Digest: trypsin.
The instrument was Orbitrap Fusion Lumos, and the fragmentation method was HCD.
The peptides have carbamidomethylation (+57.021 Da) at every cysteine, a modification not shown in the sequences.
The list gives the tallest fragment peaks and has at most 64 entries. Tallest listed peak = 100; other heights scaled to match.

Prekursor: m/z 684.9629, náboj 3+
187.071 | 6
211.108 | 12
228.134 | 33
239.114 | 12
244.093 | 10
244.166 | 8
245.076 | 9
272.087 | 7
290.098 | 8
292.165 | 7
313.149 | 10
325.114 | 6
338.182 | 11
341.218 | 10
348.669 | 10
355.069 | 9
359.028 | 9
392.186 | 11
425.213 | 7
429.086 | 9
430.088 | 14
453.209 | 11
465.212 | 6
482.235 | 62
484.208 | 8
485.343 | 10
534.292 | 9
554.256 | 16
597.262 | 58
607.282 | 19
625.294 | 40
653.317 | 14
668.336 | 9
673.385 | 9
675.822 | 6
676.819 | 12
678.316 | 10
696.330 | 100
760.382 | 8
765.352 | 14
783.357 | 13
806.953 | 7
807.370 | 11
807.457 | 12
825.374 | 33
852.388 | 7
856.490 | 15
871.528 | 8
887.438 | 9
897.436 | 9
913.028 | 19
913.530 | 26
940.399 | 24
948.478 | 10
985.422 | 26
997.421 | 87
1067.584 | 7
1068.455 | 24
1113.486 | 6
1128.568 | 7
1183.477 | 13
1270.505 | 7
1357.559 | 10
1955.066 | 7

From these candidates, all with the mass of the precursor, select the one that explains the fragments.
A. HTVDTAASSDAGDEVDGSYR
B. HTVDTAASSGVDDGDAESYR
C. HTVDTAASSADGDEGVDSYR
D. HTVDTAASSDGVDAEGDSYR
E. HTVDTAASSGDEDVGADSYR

Best fit: A

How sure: very strong
Ions assigned: 187.071: internal DA | 239.114: b2 | 244.093: internal DAG | 245.076: internal DE | 272.087: internal SSD-H2O | 290.098: internal SSD | 313.149: b6++ | 338.182: b3 | 348.669: b7++ | 392.186: b8++ | 425.213: y3 | 453.209: b4 | 465.212: y4-NH3 | 482.235: y4 | 484.208: b10-H2O++ | 554.256: b5 | 597.262: y5 | 607.282: b6-H2O | 625.294: b6 | 668.336: a7 | 678.316: b7-H2O | 696.330: b7 | 765.352: b8-H2O | 783.357: b8 | 807.370: y7-H2O | 825.374: y7 | 852.388: b9-H2O | 940.399: y8 | 985.422: b10 | 997.421: y9 | 1068.455: y10 | 1113.486: b12 | 1183.477: y11 | 1270.505: y12 | 1357.559: b14